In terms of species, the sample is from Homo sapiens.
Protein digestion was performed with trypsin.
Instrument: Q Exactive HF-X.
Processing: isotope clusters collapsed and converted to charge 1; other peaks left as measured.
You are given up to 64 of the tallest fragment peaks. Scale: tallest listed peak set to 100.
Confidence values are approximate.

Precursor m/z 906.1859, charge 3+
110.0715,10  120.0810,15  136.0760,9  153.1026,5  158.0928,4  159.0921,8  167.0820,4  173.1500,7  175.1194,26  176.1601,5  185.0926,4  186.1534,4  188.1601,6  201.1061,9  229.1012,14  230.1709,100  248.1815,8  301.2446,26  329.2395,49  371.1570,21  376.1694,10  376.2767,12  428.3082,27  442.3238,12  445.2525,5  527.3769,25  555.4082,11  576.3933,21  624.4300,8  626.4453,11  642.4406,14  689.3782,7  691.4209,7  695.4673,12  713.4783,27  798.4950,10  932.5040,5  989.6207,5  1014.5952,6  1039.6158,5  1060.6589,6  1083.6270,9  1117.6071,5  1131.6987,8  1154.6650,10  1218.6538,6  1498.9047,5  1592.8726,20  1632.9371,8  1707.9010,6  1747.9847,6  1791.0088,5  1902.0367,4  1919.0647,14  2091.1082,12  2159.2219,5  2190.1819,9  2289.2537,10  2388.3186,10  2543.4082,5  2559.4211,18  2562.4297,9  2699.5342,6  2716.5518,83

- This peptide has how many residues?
  22 residues.

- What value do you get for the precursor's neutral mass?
  2715.536 Da [(m/z − 1.00728) × 3].

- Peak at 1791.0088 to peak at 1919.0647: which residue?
  Here the gap is 128.0559, a match for glutamine (Q) with its residue mass of 128.0586.

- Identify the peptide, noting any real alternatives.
  1) [TMT6plex]-VVVVGDQSAGK[TMT6plex]TSVLEMIAQAR - 0.99

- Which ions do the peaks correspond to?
  158.0928 (y1-NH3), 175.1194 (y1), 230.1709 (whole tag), 301.2446 (a1), 329.2395 (b1), 428.3082 (b2), 445.2525 (y4), 527.3769 (b3), 626.4453 (b4), 689.3782 (y6), 798.4950 (b6), 1014.5952 (b16++), 1117.6071 (y10), 1218.6538 (y11), 1498.9047 (b11), 1632.9371 (y13), 1791.0088 (y15), 1902.0367 (y16-NH3), 1919.0647 (y16), 2091.1082 (y18), 2159.2219 (b17), 2190.1819 (y19), 2289.2537 (y20), 2388.3186 (y21), 2716.5518 (p)

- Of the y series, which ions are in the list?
  y1, y4, y6, y10, y11, y13, y15, y16, y18, y19, y20 and y21.

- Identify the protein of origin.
  Dynamin-like GTPase OPA1, mitochondrial (OPA1, O60313), residues 291 to 312.

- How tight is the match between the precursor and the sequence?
  Against the calculated m/z of 906.1859, the error is 0.0 ppm.